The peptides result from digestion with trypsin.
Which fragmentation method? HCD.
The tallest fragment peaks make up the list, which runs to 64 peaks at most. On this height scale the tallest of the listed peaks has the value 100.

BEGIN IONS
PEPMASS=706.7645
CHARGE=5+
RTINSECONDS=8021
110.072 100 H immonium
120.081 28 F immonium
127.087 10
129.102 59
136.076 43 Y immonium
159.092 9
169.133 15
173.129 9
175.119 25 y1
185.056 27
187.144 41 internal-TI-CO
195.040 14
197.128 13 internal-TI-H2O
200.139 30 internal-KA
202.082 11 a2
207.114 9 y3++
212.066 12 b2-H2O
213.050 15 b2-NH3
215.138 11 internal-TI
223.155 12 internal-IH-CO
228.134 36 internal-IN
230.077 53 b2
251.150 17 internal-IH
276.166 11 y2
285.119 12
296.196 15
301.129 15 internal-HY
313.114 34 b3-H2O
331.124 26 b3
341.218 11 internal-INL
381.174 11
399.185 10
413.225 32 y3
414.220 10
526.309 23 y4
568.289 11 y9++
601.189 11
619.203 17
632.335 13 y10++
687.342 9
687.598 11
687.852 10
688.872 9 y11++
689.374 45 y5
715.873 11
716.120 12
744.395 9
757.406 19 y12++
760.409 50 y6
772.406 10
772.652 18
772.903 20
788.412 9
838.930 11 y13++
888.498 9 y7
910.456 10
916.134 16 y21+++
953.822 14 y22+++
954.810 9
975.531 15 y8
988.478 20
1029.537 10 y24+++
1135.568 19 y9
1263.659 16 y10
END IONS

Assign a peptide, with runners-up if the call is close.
{"DNTINLIHTFRDYLHYHIKC(cam)SKAYIHTR": "99%"}

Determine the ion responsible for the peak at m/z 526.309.
The ion y4 gives the peak at m/z 526.309; it corresponds to the last 4 residues (IHTR), charge 1+.